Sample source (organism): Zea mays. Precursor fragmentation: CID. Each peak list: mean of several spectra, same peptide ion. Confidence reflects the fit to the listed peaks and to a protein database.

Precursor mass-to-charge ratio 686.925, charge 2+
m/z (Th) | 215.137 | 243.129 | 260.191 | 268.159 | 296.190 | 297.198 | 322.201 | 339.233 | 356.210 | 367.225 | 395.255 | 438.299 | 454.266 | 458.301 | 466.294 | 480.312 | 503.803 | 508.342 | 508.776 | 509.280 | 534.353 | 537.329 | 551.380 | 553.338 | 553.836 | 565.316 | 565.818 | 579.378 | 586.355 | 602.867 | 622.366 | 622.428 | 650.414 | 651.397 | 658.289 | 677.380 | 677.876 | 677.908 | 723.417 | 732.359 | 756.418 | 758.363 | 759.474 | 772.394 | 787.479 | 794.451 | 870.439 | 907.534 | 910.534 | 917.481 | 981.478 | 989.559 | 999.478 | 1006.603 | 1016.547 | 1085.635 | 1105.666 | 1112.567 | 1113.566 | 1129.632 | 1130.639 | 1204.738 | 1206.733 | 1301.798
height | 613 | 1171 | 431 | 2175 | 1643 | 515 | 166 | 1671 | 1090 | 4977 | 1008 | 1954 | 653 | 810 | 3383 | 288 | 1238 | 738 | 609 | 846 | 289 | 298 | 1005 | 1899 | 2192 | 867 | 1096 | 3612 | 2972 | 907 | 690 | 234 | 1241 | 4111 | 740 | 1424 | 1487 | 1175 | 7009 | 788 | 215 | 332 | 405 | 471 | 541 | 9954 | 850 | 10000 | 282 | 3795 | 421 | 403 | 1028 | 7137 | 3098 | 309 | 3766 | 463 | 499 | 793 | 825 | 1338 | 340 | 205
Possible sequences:
1. APVVVIAHQAVLR, 99%
Mods: none | Formula: C63H109N19O15 | Calculated mass: 1371.8351 Da | Cleavages seen: 10 of 12 | Residues whose order the peaks leave open: A10-V11, L12-R13
Fragment annotation: 458.301: y4 | 586.355: y5 | 723.417: y6 | 794.451: y7 | 907.534: y8 | 454.266: y8++ | 1006.603: y9 | 503.803: y9++ | 1105.666: y10 | 553.338: y10++ | 1204.738: y11 | 602.867: y11++ | 1301.798: y12 | 651.397: y12++ | 268.159: b3 | 367.225: b4 | 466.294: b5 | 579.378: b6 | 650.414: b7 | 787.479: b8 | 1085.635: b11 | 989.559: y9-NH3 | 339.233: a4 | 438.299: a5 | 551.380: a6 | 622.428: a7 | 759.474: a8 | 677.908: precursor-H2O++ | 296.190: PVV internal | 395.255: PVVV internal | 508.342: PVVVI internal | 297.198: PVV internal isotope | 553.836: y10++ isotope